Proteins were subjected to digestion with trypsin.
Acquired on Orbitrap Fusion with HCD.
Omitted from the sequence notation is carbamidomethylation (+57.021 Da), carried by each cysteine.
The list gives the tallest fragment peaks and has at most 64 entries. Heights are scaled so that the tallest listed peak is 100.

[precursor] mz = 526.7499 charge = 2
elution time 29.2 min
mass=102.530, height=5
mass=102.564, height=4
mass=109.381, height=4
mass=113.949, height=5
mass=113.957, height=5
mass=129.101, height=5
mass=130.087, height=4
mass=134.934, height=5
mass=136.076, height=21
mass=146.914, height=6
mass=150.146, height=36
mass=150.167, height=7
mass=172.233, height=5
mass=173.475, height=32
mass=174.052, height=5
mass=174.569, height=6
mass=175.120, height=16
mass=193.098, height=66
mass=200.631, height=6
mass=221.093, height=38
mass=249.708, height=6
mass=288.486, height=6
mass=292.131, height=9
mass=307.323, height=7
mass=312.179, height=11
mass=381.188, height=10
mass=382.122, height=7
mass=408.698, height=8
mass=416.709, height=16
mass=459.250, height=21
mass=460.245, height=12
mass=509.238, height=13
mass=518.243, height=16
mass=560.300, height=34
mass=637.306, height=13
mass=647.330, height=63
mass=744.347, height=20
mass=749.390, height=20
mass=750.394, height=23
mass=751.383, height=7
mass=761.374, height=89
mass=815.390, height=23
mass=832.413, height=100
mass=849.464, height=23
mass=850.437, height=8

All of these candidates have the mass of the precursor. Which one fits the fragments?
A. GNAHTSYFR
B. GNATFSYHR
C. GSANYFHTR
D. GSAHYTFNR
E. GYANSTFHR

Option E. How many b and y ions match? 1 for A, 2 for B, 2 for C, 1 for D and 11 for E.

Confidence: 99%
Fragment ions:
imm. Y 136.08
y1 175.12
a2 193.10
b2 221.09
b3 292.13
y2 312.18
y6++ 381.19
y7++ 416.71
y3 459.25
parent-NH3++ 518.24
y4 560.30
y5 647.33
y6-NH3 744.35
y6 761.37
y7-NH3 815.39
y7 832.41